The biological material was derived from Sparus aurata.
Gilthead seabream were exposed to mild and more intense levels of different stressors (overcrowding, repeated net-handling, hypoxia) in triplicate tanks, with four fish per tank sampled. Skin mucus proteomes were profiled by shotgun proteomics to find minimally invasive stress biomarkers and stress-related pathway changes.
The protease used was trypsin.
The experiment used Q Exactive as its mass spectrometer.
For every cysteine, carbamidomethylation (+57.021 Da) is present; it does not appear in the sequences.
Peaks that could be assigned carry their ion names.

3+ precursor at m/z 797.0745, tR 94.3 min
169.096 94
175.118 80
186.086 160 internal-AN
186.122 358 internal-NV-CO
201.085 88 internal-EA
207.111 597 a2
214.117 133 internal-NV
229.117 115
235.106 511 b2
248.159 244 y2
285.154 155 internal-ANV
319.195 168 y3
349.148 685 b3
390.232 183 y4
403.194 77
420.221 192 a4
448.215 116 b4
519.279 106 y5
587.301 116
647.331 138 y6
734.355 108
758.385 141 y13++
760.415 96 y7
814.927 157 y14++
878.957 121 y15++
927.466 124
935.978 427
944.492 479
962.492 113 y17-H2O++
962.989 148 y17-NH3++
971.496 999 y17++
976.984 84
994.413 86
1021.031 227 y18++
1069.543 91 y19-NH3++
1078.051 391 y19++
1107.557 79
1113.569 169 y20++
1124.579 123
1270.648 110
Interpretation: YANVANQLNERENLLQEAATK (almost certain)
Modified residues: none
Calculated mass: 2388.2034 Da
Error: -0.7 ppm
Species: Sparus aurata